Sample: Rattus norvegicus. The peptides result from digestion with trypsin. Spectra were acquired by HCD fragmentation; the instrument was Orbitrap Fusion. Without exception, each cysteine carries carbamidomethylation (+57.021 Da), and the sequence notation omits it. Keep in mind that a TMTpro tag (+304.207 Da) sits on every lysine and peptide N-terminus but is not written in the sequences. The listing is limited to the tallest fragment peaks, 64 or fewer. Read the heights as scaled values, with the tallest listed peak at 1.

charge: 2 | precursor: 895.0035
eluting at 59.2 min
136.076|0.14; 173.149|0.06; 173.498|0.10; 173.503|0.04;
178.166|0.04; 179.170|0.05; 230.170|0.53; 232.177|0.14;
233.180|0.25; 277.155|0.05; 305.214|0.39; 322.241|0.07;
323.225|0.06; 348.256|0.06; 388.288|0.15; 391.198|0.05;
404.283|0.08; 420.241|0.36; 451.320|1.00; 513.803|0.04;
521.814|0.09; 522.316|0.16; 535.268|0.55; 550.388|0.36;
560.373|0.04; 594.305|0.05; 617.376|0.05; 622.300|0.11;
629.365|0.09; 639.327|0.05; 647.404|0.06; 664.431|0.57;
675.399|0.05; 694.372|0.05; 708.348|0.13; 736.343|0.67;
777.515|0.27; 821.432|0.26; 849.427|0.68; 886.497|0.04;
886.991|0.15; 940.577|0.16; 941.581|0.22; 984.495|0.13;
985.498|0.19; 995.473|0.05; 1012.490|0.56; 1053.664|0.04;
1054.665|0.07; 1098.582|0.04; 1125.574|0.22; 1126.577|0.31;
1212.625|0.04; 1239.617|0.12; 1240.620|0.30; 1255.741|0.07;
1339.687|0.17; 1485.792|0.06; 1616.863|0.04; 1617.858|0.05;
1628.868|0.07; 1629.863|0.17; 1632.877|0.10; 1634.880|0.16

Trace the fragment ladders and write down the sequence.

The neutral mass calculated from the precursor m/z 895.0035 and charge 2+ is 1787.992 Da.

From a start of water plus a proton (19.018), the y ions read from the C-terminal end:
y1 451.320: +432.302 = K(+304.21)
y2 550.388: +99.068 = V
y3 664.431: +114.043 = N
y4 777.515: +113.084 = L/I
y5 940.577: +163.062 = Y
y6 1053.664: +113.087 = L/I
Between the last y ion and the whole peptide (MH+): 735.34 = a stretch that the mass alone does not identify

Reading from the N-terminal end, the b series starts at a proton (1.007):
b1 420.241: +419.234 = D with the terminal +304.21
b2 535.268: +115.027 = D
b3 622.300: +87.032 = S
b4 736.343: +114.043 = N
b5 849.427: +113.084 = L/I
b6 1012.490: +163.063 = Y
b7 1125.574: +113.084 = L/I
b8 1239.617: +114.043 = N
Subtracting water and the last b ion from MH+: 531.37 = a mass that would fit K(+304.21) + V

This spectrum was matched to DDSNLYINVK, which has a computed mass of 1787.991 Da. The steps do not tell L from I, so the letters chosen there are not shown by the ladders.

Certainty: 99%
Assigned peaks: imm. Y = 136.076, int(LY) = 277.155, cleaved tag = 305.214, int(NLY) = 391.198, b(1) = 420.241, y(1) = 451.320, b(2) = 535.268, y(2) = 550.388, a(3) = 594.305, b(3) = 622.300, y(3)-NH3 = 647.404, y(3) = 664.431, a(4) = 708.348, b(4) = 736.343, y(4) = 777.515, a(5) = 821.432, b(5) = 849.427, prec-NH3 2+ = 886.497, y(5) = 940.577, a(6) = 984.495, b(6)-NH3 = 995.473, b(6) = 1012.490, y(6) = 1053.664, b(7) = 1125.574, b(8) = 1239.617